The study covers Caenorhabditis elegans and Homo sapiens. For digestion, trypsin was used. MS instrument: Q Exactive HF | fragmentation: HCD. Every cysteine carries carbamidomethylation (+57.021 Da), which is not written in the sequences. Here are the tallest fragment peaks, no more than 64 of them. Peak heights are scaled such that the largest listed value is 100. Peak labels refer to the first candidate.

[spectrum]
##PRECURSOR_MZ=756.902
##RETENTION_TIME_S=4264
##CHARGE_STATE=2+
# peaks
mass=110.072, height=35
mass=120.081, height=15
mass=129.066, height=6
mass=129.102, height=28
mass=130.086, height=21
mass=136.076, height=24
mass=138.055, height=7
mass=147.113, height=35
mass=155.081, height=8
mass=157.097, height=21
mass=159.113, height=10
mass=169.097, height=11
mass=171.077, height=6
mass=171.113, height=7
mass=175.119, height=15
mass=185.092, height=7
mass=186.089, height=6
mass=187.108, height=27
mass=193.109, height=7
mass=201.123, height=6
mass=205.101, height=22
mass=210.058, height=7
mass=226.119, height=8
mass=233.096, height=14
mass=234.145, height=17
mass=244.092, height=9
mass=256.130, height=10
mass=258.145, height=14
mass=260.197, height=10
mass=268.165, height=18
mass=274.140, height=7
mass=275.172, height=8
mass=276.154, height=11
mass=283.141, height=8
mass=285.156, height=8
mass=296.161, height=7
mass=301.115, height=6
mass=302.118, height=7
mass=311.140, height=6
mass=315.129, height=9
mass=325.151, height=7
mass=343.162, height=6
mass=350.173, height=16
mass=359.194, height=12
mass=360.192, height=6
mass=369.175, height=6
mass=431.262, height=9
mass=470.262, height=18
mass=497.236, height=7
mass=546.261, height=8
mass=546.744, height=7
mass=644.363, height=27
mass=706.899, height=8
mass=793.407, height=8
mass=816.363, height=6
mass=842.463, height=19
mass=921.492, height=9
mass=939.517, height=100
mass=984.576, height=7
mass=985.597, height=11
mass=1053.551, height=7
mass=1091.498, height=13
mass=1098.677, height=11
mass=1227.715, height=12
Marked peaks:
147.113 y1
276.154 y2
644.363 y6
842.463 y8
939.517 y9
470.262 y9²⁺
1053.551 y10
187.108 b2
129.102 y1-H2O
130.086 y1-NH3
258.145 y2-H2O
169.097 b2-H2O
268.165 b3-H2O
159.113 a2
256.130 int. PSA
274.140 int. SVS
296.161 int. PPT
Proposed peptide: VSVSSNPPTPSAIEK
Confidence: 99%
Close rivals: none found
Modifications: none | Chemical formula: C65H109N17O24 | Cleavages seen: 7 of 14 | Protein match: Piwi domain-containing protein (vsra-1, A0ACB0XJX6)